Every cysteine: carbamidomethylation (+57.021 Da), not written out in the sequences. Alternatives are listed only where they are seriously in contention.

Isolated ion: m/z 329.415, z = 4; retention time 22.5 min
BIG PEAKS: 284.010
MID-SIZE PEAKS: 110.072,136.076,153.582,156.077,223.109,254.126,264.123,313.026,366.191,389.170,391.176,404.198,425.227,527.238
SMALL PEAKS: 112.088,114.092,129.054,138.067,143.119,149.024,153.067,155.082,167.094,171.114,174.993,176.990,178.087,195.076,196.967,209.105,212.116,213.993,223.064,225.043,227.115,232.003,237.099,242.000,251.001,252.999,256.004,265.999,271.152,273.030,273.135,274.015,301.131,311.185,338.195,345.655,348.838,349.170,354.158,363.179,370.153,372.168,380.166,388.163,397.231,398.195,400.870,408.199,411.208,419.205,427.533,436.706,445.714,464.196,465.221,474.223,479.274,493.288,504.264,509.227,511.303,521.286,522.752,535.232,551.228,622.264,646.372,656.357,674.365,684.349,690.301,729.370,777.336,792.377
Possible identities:
- NRPGLSYHYAH (99%)
Mods: none | Chemical formula: C59H83N19O16 | Theoretical neutral mass: 1313.6265 Da | Matched intensity: 45% | Bonds covered: 9 of 10 | Stretches of unproven order: H8-Y9
Explained peaks: 156.077 [y1+], 227.115 [y2+], 527.238 [y4+], 264.123 [y4++], 690.301 [y5+], 345.655 [y5++], 777.336 [y6+], 389.170 [y6++], 445.714 [y7++], 474.223 [y8++], 522.752 [y9++], 348.838 [y9+++], 400.870 [y10+++], 271.152 [b2+], 425.227 [b4+], 138.067 [y1-H2O+], 209.105 [y2-H2O+], 372.168 [y3-H2O+], 509.227 [y4-H2O+], 380.166 [y6-H2O++], 436.706 [y7-H2O++], 465.221 [y8-H2O++], 254.126 [b2-NH3+], 408.199 [b4-NH3+], 521.286 [b5-NH3+], 397.231 [a4+], 311.185 [int. RPG], 370.153 [int. SYH-H2O], 388.163 [int. SYH], 464.196 [int. YHY], 535.232 [int. YHYA], 551.228 [int. SYHY], 110.072 [imm(H)], 112.088 [imm(R-NH3)], 136.076 [imm(Y)], 349.170 [y9+++ isotope]

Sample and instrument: The biological material was derived from Homo sapiens. Tandem mass spectra were obtained by HCD.